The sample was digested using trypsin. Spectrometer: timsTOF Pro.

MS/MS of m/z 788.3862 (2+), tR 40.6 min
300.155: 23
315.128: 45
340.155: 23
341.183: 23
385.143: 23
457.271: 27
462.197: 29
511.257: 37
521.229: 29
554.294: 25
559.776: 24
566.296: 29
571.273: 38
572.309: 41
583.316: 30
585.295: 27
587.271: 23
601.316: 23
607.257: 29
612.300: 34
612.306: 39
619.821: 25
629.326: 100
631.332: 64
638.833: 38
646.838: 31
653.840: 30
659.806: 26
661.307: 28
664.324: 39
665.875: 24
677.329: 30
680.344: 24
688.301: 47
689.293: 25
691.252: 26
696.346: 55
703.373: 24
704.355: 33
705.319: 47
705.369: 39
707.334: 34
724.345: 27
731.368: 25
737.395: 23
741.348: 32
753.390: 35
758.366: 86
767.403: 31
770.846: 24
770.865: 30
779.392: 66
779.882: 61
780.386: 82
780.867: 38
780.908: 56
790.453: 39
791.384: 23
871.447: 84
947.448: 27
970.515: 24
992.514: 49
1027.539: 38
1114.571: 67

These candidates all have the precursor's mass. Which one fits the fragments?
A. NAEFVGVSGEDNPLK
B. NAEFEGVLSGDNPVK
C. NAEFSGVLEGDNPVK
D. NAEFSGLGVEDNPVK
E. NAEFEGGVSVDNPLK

C, sequence NAEFSGVLEGDNPVK. Compare the matched b and y ions: 5 for A, 9 for B, 14 for C, 9 for D and 5 for E.

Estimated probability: 99%
Annotation: 457.27 y4, 572.31 y5, 629.33 y6, 758.37 y7, 871.45 y8, 970.52 y9, 1027.54 y10, 1114.57 y11, 631.33 y12²⁺, 731.37 y14²⁺, 315.13 b3, 462.20 b4, 705.32 b7, 947.45 b9, 554.29 y5-H2O, 612.30 y6-NH3, 741.35 y7-NH3, 688.30 b7-NH3, 779.39 parent-H2O²⁺, 779.88 parent-NH3²⁺, 300.16 LEG internal, 780.39 parent-NH3²⁺ isotope